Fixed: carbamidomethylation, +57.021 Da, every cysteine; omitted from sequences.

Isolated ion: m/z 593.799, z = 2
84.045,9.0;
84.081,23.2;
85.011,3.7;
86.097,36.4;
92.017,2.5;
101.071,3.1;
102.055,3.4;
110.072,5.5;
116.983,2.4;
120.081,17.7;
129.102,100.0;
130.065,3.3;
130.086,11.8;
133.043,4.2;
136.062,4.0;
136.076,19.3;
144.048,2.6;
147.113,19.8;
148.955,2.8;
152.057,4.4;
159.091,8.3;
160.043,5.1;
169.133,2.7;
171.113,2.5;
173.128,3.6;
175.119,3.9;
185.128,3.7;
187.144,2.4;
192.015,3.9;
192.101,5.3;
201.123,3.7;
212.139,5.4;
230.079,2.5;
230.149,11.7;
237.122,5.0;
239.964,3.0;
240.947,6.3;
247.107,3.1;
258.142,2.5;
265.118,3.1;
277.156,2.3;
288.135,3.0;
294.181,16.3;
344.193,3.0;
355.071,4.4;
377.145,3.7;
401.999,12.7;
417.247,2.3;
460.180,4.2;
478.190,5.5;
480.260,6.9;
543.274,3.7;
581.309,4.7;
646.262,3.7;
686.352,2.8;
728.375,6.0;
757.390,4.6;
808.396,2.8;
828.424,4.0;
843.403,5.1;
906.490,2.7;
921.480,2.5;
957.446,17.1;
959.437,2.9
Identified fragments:
129.102,y1-H2O
84.081,Imm-K-NH3
147.113,y1
120.081,Imm-F
957.446,y7
294.181,y2
130.086,y1-NH3
230.149,b2
159.091,Imm-W
480.260,y3
728.375,y5
478.190,internal NDFT
212.139,b2-H2O
843.403,y6
581.309,y4
543.274,y8++
377.145,internal NDF
344.193,b3
277.156,y2-NH3
Candidates, best first:
- TKNDFTWFK	very strong, 99%
Modifications: none
Intensity explained: 55%
Bonds covered: 8 of 8
From protein: Complement factor H (CFH, P08603)
Taxon: Homo sapiens
Residues whose order the peaks leave open: none

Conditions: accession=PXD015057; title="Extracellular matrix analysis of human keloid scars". The sample was taken from Homo sapiens. Sample details: material: dermis (de-epithelialized skin); extract: 0.5 M sodium chloride (loosely bound ECM fraction). Cleavage enzyme: trypsin. The mass spectrometer used for acquisition was Q Exactive.